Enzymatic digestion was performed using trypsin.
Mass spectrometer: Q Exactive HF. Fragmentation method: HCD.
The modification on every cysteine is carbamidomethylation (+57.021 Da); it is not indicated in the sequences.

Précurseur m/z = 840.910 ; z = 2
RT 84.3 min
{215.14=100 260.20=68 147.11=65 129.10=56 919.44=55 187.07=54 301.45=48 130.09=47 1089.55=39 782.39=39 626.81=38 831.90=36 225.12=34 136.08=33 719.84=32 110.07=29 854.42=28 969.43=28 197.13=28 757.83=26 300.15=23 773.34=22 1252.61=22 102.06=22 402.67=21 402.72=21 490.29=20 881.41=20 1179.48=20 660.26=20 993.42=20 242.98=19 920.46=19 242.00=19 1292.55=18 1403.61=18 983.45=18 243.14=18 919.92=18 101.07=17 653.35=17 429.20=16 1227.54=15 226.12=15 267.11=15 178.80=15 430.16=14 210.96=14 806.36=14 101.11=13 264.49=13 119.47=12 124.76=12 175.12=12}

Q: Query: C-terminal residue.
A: Residue: lysine (K).

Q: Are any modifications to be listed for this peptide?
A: Negative.

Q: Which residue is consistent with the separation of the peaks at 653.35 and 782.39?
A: Gap of 129.04 observed, consistent with residue mass 129.04 for glutamate (E).

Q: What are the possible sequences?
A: ELGEYGLHEYTEIK
Reliability: secure

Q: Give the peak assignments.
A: 101.11 K immonium; 102.06 a1; 110.07 H immonium; 129.10 y1-H2O; 130.09 y1-NH3; 136.08 Y immonium; 147.11 y1; 187.07 internal GE; 215.14 a2; 225.12 b2-H2O; 243.14 b2; 260.20 y2; 300.15 b3; 429.20 b4; 490.29 y4; 626.81 y10^2; 653.35 y5; 719.84 y12^2; 782.39 y6; 831.90 precursor-H2O^2; 881.41 b8-H2O; 919.44 y7; 1089.55 y9; 1252.61 y10; 1403.61 b12-H2O

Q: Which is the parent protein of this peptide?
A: Aldehyde dehydrogenase 1A1 (A0A8D1TNV3), residues 483 to 496 (not unique: other genes encoding it, 1).

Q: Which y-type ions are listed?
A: y1, y2, y4, y5, y6, y7, y9, y10 and y12.

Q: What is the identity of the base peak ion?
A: That's a2 at m/z 215.14, in other words the first 2 residues (EL), charge 1+, minus CO.